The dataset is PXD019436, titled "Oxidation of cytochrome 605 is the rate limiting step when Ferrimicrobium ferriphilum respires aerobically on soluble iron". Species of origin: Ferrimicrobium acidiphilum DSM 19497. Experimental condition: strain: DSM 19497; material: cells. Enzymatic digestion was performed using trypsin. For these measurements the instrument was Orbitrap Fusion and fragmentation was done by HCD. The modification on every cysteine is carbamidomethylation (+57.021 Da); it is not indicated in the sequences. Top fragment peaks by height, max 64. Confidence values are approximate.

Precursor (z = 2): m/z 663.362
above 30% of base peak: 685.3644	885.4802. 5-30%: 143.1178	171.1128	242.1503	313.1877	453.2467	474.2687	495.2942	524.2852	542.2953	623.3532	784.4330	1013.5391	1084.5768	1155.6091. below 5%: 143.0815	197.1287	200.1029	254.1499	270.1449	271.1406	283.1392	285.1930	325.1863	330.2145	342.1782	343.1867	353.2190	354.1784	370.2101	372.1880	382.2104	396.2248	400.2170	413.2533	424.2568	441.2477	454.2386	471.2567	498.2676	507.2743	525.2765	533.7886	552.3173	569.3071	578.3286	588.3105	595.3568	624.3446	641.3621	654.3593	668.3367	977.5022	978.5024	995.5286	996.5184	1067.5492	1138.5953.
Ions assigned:
143.0815	AA internal
143.1178	a2
171.1128	b2
197.1287	VP internal
200.1029	AQ internal
242.1503	b3
271.1406	AAQ internal
285.1930	a4
313.1877	b4
343.1867	y6²⁺
370.2101	VAAQ internal
372.1880	AAQT internal
400.2170	AQTV internal
413.2533	a5
441.2477	b5
474.2687	y4
498.2676	y9-H2O²⁺
507.2743	y9²⁺
524.2852	b6-H2O
533.7886	y10-H2O²⁺
542.2953	b6
569.3071	y11-H2O²⁺
588.3105	y5
623.3532	b7-H2O
641.3621	b7
654.3593	precursor-H2O²⁺
668.3367	y6-NH3
685.3644	y6
784.4330	y7
885.4802	y8
995.5286	y9-H2O
996.5184	y9-NH3
1013.5391	y9
1067.5492	y10-NH3
1084.5768	y10
1138.5953	y11-NH3
1155.6091	y11
Match: AVAAQTVPNPTTR
Probability correct: 0.99
Modified residues: none; Monoisotopic mass: 1324.7099 Da; Intensity explained: 87%; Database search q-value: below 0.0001